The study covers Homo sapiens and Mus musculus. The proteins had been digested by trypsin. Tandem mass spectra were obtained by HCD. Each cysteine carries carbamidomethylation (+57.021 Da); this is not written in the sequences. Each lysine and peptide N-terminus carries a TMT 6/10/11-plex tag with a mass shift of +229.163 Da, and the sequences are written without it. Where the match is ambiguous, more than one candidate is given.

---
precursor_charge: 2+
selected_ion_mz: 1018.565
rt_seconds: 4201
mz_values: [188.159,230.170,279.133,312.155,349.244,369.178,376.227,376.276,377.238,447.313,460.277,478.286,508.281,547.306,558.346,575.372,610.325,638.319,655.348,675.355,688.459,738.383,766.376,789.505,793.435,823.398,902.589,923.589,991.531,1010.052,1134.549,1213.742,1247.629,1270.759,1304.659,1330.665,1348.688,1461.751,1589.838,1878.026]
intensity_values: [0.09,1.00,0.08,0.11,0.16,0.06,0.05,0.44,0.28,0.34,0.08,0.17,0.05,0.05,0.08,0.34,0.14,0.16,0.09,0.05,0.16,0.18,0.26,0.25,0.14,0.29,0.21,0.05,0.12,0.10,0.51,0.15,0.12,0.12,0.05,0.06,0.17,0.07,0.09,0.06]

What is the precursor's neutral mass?
Applying (m/z − 1.00728) × 2 yields 2035.115 Da.

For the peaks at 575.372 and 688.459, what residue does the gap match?
The observed gap, 113.087, agrees with the residue mass of leucine or isoleucine (L/I), 113.084.

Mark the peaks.
230.170 = whole tag, 312.155 = int. PVD, 349.244 = a1, 369.178 = int. GPVD, 376.276 = y1, 377.238 = b1, 447.313 = y2, 460.277 = b2-H2O, 478.286 = b2, 558.346 = y3-NH3, 575.372 = y3, 610.325 = a3, 638.319 = b3, 688.459 = y4, 738.383 = a4, 766.376 = b4, 789.505 = y5, 823.398 = b5, 902.589 = y6, 1010.052 = precursor-NH3++, 1134.549 = b8, 1213.742 = y9, 1247.629 = b9, 1270.759 = y10, 1330.665 = b10-H2O, 1348.688 = b10, 1461.751 = b11, 1589.838 = b12

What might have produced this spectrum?
FTCQGPVDITIQAK [confident]

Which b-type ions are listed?
b1, b2, b3, b4, b5, b8, b9, b10, b11 and b12.